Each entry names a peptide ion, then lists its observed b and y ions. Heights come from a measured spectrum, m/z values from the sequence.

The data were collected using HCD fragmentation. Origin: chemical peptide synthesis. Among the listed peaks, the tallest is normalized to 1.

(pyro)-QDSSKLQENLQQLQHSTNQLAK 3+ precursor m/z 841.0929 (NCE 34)
  '147.113' '1.00' "y1"
  '218.150' '0.90' "y2"
  '227.066' '0.10' "b2"
  '314.098' '0.11' "b3"
  '331.234' '0.35' "y3"
  '449.741' '0.27' "y8^2"
  '450.209' '0.09' "b8^2"
  '459.293' '0.10' "y4"
  '507.230' '0.08' "b9^2"
  '529.225' '0.23' "b5"
  '563.772' '0.18' "b10^2"
  '570.312' '0.08' "y10^2"
  '573.336' '0.16' "y5"
  '634.341' '0.06' "y11^2"
  '642.309' '0.77' "b6"
  '674.383' '0.22' "y6"
  '691.831' '0.17' "b12^2"
  '698.371' '0.11' "y12^2"
  '761.415' '0.66' "y7"
  '770.368' '0.46' "b7"
  '876.455' '0.11' "y15^2"
  '898.474' '0.76' "y8"
  '924.448' '0.09' "b16^2"
  '997.027' '0.11' "y17^2"
  '1013.453' '0.40' "b9"
  '1026.533' '0.29' "y9"
  '1031.993' '0.15' "b18^2"
  '1126.537' '0.17' "b10"
  '1139.617' '0.22' "y10"
  '1152.564' '0.10' "b20^2"
  '1254.596' '0.13' "b11"
  '1267.675' '0.14' "y11"
  '1382.655' '0.09' "b12"

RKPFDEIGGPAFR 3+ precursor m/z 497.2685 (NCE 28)
  '175.119' '0.03' "y1"
  '245.642' '0.11' "y4^2"
  '274.153' '0.03' "y5^2"
  '285.203' '0.02' "b2"
  '302.664' '0.01' "y6^2"
  '322.187' '0.02' "y2"
  '322.679' '0.11' "b5^2"
  '359.206' '0.03' "y7^2"
  '387.201' '0.18' "b6^2"
  '393.224' '0.03' "y3"
  '443.743' '0.16' "b7^2"
  '472.253' '0.02' "b8^2"
  '490.277' '0.12' "y4"
  '500.764' '0.02' "b9^2"
  '529.325' '0.03' "b4"
  '547.299' '0.17' "y5"
  '584.809' '0.01' "b11^2"
  '604.320' '1.00' "y6"
  '644.352' '0.08' "b5"
  '717.404' '0.14' "y7"
  '773.394' '0.22' "b6"
  '846.447' '0.05' "y8"
  '886.478' '0.02' "b7"
  '943.500' '0.02' "b8"
  '961.474' '0.01' "y9"
  '1000.521' '0.02' "b9"

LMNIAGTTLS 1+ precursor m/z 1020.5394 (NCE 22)
  '359.175' '0.21' "b3"
  '421.229' '0.01' "y4"
  '472.259' '0.25' "b4"
  '478.251' '0.06' "y5"
  '543.296' '0.58' "b5"
  '549.288' '0.42' "y6"
  '600.317' '0.21' "b6"
  '662.372' '0.11' "y7"
  '701.365' '0.48' "b7"
  '776.415' '0.17' "y8"
  '802.413' '0.73' "b8"
  '915.497' '1.00' "b9"

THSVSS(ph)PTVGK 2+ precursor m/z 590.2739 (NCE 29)
  '147.113' '0.07' "y1"
  '204.134' '0.36' "y2"
  '239.114' '1.00' "b2"
  '303.203' '0.14' "y3"
  '326.146' '0.15' "b3"
  '425.214' '0.05' "b4"
  '501.303' '0.34' "y5"
  '539.750' '0.25' "y10^2"
  '668.302' '0.04' "y6"
  '755.333' '0.12' "y7"
  '854.402' '0.10' "y8"
  '941.434' '0.67' "y9"

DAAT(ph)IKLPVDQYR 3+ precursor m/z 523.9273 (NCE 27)
  '175.119' '0.06' "y1"
  '187.071' '0.57' "b2"
  '258.108' '0.10' "b3"
  '389.198' '0.41' "y6^2"
  '445.723' '0.11' "b8^2"
  '466.241' '0.27' "y3"
  '495.257' '0.05' "b9^2"
  '509.788' '0.34' "y8^2"
  '566.330' '0.18' "y9^2"
  '581.268' '0.85' "y4"
  '656.837' '0.07' "y10^2"
  '680.336' '0.22' "y5"
  '692.355' '0.59' "y11^2"
  '777.389' '1.00' "y6"
  '793.386' '0.25' "b7"
  '890.473' '0.30' "y7"
  '1018.568' '0.08' "y8"

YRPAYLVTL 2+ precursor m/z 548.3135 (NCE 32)
  '132.102' '0.28' "y1"
  '233.150' '0.72' "y2"
  '320.172' '0.08' "b2"
  '382.708' '0.09' "b6^2"
  '482.766' '0.08' "b8^2"
  '488.262' '0.05' "b4"
  '651.325' '0.36' "b5"
  '764.409' '1.00' "b6"
  '863.477' '0.79' "b7"
  '964.525' '0.14' "b8"

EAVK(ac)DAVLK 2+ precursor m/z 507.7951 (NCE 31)
  '147.113' '0.50' "y1"
  '201.087' '0.26' "b2"
  '260.197' '0.65' "y2"
  '300.155' '0.02' "b3"
  '358.221' '0.22' "y6^2"
  '359.265' '0.17' "y3"
  '407.755' '0.66' "y7^2"
  '430.302' '0.24' "y4"
  '443.274' '0.09' "y8^2"
  '470.261' '0.02' "b4"
  '545.329' '0.76' "y5"
  '585.288' '0.02' "b5"
  '656.325' '0.02' "b6"
  '715.435' '1.00' "y6"
  '755.393' '0.02' "b7"
  '814.503' '0.36' "y7"
  '885.540' '0.05' "y8"

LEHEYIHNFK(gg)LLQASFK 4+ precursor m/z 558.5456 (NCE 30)
  '147.113' '0.54' "y1"
  '243.134' '0.27' "b2"
  '290.658' '0.05' "y5^2"
  '294.181' '0.28' "y2"
  '347.200' '0.10' "y6^2"
  '380.193' '0.16' "b3"
  '381.213' '0.42' "y3"
  '452.250' '0.91' "y4"
  '461.725' '0.22' "b7^2"
  '475.902' '0.07' "b10^3"
  '513.597' '0.08' "b11^3"
  '518.746' '0.25' "b8^2"
  '551.291' '0.11' "b12^3"
  '580.309' '1.00' "y5"
  '592.280' '0.32' "b9^2"
  '598.345' '0.10' "y9^2"
  '655.367' '0.07' "y10^2"
  '663.683' '0.24' "y15^3"
  '672.299' '0.18' "b5"
  '693.393' '0.59' "y6"
  '695.690' '0.06' "b16^3"
  '706.697' '0.15' "y16^3"
  '713.349' '0.43' "b10^2"
  '723.896' '0.11' "y11^2"
  '769.891' '0.31' "b11^2"
  '785.383' '0.20' "b6"
  '806.477' '0.26' "y7"
  '922.442' '0.08' "b7"

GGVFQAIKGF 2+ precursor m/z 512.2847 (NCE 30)
  '115.050' '0.03' "b2"
  '166.086' '0.25' "y1"
  '214.119' '0.70' "b3"
  '223.108' '0.30' "y2"
  '268.166' '0.04' "y5^2"
  '332.195' '0.08' "y6^2"
  '351.203' '1.00' "y3"
  '361.187' '0.14' "b4"
  '405.729' '0.49' "y7^2"
  '464.287' '0.35' "y4"
  '489.246' '0.05' "b5"
  '535.324' '0.93' "y5"
  '560.283' '0.18' "b6"
  '663.382' '0.57' "y6"
  '673.367' '0.15' "b7"
  '810.451' '0.73' "y7"
  '858.483' '0.07' "b9"
  '909.519' '0.04' "y8"

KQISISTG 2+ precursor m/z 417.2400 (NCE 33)
  '177.087' '1.00' "y2"
  '257.161' '0.13' "b2"
  '264.119' '0.19' "y3"
  '370.245' '0.34' "b3"
  '457.277' '0.62' "b4"
  '570.361' '0.49' "b5"
  '657.393' '0.23' "b6"